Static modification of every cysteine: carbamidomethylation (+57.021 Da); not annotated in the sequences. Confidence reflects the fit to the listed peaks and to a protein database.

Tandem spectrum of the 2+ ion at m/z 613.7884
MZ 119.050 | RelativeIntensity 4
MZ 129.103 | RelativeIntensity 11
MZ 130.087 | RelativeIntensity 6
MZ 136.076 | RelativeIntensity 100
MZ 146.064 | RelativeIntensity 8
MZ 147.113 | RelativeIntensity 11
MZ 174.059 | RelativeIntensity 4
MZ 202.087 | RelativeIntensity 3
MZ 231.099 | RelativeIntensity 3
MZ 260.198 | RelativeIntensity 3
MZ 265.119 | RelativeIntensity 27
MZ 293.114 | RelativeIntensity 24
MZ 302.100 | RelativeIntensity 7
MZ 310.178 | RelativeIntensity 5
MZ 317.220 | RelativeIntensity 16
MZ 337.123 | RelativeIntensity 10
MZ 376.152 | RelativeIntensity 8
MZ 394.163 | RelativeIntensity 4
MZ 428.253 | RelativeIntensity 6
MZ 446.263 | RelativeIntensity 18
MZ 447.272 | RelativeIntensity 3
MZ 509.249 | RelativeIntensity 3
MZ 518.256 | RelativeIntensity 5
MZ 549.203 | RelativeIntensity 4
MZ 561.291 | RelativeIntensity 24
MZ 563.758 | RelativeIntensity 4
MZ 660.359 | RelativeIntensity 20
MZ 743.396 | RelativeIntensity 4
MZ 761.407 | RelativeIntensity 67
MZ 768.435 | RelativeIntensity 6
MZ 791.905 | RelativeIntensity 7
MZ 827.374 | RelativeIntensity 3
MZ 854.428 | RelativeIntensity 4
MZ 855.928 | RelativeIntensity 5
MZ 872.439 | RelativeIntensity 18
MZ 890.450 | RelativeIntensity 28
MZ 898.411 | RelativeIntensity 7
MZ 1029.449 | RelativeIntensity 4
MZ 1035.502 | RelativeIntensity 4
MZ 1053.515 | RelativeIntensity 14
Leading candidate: [Acetyl]-MYETVDEGLK
Confidence: 0.99
Other candidates: none in contention
Molecular formula: C53H83N11O20S
Precursor error: +7.0 ppm
Species: Homo sapiens
Neutral mass: 1225.562 Da
Order taken from the database: none
Assigned peaks:
y1-18	129.10
y1-17	130.09
immonium Y	136.08
a1	146.06
y1	147.11
b1	174.06
int. ET	231.10
y2	260.20
int. YE-28	265.12
int. YE	293.11
int. DEG	302.10
y3	317.22
b2	337.12
int. YET-18	376.15
int. YET	394.16
y4-18	428.25
y4	446.26
y9-18^2+	518.26
b4-18	549.20
y5	561.29
y6	660.36
y7-18	743.40
y7	761.41
y8-18	872.44
y8	890.45
y9-18	1035.50
y9	1053.52

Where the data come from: Organism: Homo sapiens. Peptides were generated by digestion with trypsin. The method of fragmentation was HCD.